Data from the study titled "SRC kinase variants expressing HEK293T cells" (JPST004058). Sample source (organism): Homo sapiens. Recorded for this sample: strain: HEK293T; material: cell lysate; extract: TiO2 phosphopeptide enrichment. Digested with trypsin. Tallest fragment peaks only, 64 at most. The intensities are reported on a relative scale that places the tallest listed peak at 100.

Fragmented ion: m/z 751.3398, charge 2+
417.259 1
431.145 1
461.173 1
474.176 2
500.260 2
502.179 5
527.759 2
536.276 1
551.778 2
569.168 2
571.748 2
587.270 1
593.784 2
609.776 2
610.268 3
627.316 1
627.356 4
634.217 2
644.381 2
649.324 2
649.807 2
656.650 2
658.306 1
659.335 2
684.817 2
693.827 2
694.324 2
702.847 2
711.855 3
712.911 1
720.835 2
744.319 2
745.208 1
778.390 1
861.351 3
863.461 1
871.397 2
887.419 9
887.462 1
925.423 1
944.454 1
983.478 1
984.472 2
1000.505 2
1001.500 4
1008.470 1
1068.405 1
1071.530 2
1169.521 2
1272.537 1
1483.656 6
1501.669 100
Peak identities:
y3	417.259
y5	644.381
y6	887.419
y7	1000.505
y8	1071.530
y8^2	536.276
y9^2	593.784
y10^2	658.306
y11^2	693.827
b4	431.145
b5	502.179
y5-NH3	627.356
y7-NH3	983.478
y8-NH3^2	527.759
y9-NH3	1169.521
y11-H2O^2	684.817
b9-NH3	1068.405
precursor	1501.669
y11^2+i	694.324
Suggested sequence: DAEDALY[+79.9663]NLNRK
Estimated probability: 99%
Modified residues: phosphorylation on Y7; Formula: C60H97N18O25P; Matched intensity: 69%; Bonds covered: 8 of 11; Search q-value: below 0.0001; Organism: Homo sapiens; Order taken from the database: N8-L9, N10-K12